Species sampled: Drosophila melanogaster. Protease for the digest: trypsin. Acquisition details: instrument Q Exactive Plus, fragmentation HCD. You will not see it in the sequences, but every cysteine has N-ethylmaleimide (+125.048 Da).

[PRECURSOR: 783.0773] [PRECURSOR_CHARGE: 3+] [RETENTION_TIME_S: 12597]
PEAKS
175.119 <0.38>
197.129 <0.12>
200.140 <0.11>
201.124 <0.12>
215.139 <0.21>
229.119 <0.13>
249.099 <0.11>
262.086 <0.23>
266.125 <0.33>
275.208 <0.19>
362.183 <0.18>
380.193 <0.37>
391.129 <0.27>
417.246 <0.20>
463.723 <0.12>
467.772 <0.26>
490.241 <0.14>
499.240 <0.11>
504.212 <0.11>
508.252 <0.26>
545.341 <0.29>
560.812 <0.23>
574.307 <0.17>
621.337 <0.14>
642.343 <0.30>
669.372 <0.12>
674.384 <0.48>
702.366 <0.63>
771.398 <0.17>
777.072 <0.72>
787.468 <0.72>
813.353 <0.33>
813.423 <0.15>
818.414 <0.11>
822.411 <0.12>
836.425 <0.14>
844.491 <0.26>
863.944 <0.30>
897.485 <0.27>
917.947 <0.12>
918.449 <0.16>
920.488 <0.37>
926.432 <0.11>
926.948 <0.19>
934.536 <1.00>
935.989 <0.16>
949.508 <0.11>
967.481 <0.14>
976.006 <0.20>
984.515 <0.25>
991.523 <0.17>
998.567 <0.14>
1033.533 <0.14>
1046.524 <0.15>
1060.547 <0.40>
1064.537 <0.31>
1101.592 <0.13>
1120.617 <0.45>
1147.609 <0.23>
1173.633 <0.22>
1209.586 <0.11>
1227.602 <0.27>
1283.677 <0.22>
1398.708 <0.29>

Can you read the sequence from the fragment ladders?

Neutral precursor mass: 2346.210 Da, from m/z 783.0773 at charge 3+.

y series (read from the C-terminus; start 19.018, water plus a proton):
y1 175.119: +156.101 = R
y3 417.246: +242.127 = a gap (could be E + L/I, or K + N, in either order)
y4 545.341: +128.095 = K
y5 674.384: +129.043 = E
y6 787.468: +113.084 = L/I
y7 934.536: +147.068 = F
y8 1120.617: +186.081 = W
y9 1283.677: +163.060 = Y
y10 1398.708: +115.031 = D
MH+ minus the last y ion: 948.51 = a gap, not read here

b series read N-terminus first; origin at a proton (1.007):
b 380.193: +379.186 = a gap, not read here
b 508.252: +128.059 = Q
b 621.337: +113.085 = L/I
b 836.425: +215.088 = a gap (could be N + T, or Q + S, in either order)
b 949.508: +113.083 = L/I
b 1064.537: +115.029 = D
b 1227.602: +163.065 = Y

Partial sequence: [379.186]QL[215.088]LDYWFLEK[242.127]R. L stands for leucine or isoleucine, which have the same mass.

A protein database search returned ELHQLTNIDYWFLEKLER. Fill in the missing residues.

ELH weighs 379.186, for the gap of 379.186.
TN weighs 215.091, for the gap of 215.088.
LE weighs 242.127, for the gap of 242.127.
Calculated mass 2346.201 Da; observed 2346.210 Da.

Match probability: 0.99
Ions assigned: 175.119 = y1+; 201.124 = int. ID-CO; 215.139 = a2+; 229.119 = int. ID; 362.183 = b3-H2O+; 380.193 = b3+; 417.246 = y3+; 467.772 = y7++; 490.241 = b4-H2O+; 508.252 = b4+; 545.341 = y4+; 560.812 = y8++; 621.337 = b5+; 642.343 = y9++; 674.384 = y5+; 702.366 = y16+++; 777.072 = precursor-H2O+++; 787.468 = y6+; 813.423 = y12++; 818.414 = b7-H2O+; 836.425 = b7+; 863.944 = y13++; 920.488 = y14++; 934.536 = y7+; 949.508 = b8+; 976.006 = y15-NH3++; 984.515 = y15++; 1046.524 = b9-H2O+; 1064.537 = b9+; 1120.617 = y8+; 1209.586 = b10-H2O+; 1227.602 = b10+; 1283.677 = y9+; 1398.708 = y10+
Probable co-eluting peptide: HQAFEAELAANADRIQSVLAM[Oxidation]GGNLIDKK/4 at m/z 782.41, with 266.125 = b2+; 275.208 = y2+; 813.353 = b7+; 844.491 = y8+; 926.432 = b8+; 991.523 = y9+